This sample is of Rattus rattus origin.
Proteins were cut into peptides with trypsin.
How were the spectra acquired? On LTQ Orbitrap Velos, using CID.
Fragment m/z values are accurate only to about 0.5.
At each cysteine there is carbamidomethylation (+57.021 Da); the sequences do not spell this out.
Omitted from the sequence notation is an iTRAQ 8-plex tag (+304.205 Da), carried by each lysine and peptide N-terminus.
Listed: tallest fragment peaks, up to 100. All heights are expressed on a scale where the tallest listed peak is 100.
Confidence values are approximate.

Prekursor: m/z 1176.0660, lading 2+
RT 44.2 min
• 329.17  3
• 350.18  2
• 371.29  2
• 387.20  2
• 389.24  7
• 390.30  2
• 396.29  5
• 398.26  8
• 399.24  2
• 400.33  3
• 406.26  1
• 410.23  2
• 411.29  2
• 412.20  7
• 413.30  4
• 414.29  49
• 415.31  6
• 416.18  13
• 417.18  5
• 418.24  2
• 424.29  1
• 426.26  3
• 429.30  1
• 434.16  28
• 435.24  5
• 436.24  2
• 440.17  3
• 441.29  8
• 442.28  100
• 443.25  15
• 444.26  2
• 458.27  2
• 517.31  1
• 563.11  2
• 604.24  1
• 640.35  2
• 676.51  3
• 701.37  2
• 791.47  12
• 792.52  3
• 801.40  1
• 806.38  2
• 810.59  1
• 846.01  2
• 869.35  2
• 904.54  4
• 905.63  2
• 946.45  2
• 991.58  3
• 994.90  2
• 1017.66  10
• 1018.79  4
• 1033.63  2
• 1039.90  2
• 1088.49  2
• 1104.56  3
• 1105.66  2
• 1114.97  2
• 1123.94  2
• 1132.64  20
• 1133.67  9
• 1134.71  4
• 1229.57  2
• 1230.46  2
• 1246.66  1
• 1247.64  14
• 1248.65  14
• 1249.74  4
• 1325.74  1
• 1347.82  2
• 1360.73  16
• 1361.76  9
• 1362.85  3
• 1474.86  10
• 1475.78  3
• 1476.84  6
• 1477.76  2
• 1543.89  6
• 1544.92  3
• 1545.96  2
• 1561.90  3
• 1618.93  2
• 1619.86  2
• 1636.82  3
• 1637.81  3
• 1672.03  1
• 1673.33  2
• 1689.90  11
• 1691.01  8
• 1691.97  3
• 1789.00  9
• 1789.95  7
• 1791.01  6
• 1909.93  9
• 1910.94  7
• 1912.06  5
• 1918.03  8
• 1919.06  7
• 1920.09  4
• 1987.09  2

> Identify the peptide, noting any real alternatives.
HPHDIIDDINSGAVECPAS, confident

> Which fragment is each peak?
434.16 [y4], 991.58 [y10], 1104.56 [y11], 1909.93 [y18], 442.28 [b1], 676.51 [b3], 791.47 [b4], 904.54 [b5], 1017.66 [b6], 1132.64 [b7], 1247.64 [b8], 1360.73 [b9], 1474.86 [b10], 1561.90 [b11], 1689.90 [b13], 1789.00 [b14], 1918.03 [b15], 416.18 [y4-H2O], 414.29 [a1], 435.24 [y4 iso1], 443.25 [b1 iso1], 792.52 [b4 iso1], 905.63 [b5 iso1], 1018.79 [b6 iso1], 1105.66 [y11 iso1], 1133.67 [b7 iso1], 1361.76 [b9 iso1], 1475.78 [b10 iso1], 1691.01 [b13 iso1], 1789.95 [b14 iso1], 1910.94 [y18 iso1], 1919.06 [b15 iso1]

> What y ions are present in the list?
y4, y10, y11 and y18.

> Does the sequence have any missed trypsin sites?
Zero missed sites.

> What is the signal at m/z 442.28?
Assignment for m/z 442.28: b1, i.e. the first residue (H), charge 1+.

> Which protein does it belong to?
Large ribosomal subunit protein uL11 (Rpl12, P23358, Rattus norvegicus), residues 147 to 165; number of other genes with the same peptide: 1.